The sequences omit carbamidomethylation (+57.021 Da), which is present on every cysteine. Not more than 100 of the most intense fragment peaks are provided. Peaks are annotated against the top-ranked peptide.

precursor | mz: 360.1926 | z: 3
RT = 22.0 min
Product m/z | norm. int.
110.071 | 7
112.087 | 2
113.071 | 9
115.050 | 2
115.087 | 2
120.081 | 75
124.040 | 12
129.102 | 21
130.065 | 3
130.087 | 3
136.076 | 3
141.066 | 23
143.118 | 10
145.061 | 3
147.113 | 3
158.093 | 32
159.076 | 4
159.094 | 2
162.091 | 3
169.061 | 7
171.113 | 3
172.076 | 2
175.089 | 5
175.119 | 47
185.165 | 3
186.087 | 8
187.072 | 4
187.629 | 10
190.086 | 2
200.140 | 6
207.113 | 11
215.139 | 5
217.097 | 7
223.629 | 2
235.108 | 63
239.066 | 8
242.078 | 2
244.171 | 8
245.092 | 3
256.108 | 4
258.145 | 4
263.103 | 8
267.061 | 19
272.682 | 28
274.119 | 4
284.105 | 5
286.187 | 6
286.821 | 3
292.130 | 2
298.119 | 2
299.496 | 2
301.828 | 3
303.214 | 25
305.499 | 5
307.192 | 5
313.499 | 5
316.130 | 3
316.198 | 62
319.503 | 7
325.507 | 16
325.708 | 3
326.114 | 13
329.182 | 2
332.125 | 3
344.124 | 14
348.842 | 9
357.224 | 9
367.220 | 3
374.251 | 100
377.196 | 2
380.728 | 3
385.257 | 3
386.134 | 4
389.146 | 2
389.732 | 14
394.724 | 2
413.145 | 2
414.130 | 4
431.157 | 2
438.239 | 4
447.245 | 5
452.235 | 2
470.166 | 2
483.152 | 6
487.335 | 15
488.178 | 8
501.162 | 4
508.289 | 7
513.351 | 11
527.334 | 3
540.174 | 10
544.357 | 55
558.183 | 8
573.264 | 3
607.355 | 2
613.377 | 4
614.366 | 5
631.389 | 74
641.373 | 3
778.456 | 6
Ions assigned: 112.087 [immonium R-NH3], 120.081 [immonium F], 143.118 [int. GI-CO], 145.061 [int. SG], 158.093 [a2], 159.076 [int. AD-CO], 159.094 [a2+i], 169.061 [b2-NH3], 171.113 [int. GI], 175.119 [y1], 186.087 [b2], 187.072 [int. AD], 187.629 [y3^2], 200.140 [int. AK], 207.113 [int. FS-CO], 217.097 [int. FS-H2O], 235.108 [int. FS], 244.171 [y4^2], 258.145 [int. SGI], 263.103 [int. DF], 272.682 [y5^2], 274.119 [int. FSG-H2O], 286.187 [y2-NH3], 292.130 [int. FSG], 303.214 [y2], 307.192 [y6-H2O^2], 316.198 [y6^2], 329.182 [int. SGIA], 357.224 [y3-NH3], 374.251 [y3], 380.728 [y7-H2O^2], 389.732 [y7^2], 431.157 [b4-NH3], 438.239 [y8-H2O^2], 447.245 [y8^2], 487.335 [y4], 527.334 [y5-NH3], 544.357 [y5], 613.377 [y6-H2O], 614.366 [y6-NH3], 631.389 [y6], 778.456 [y7]
Sequence: NADFSGIAKR
ID confidence: very high, 99%
Calculated monoisotopic mass: 1077.5567 Da
Precursor mass error: -0.7 ppm
Explained intensity: 70%
Bonds covered: 8 of 9
Measured neutral mass: 1077.556 Da

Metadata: The sample: run type: standard. MS/MS fragmentation: HCD. These are synthetic peptides, not a digest.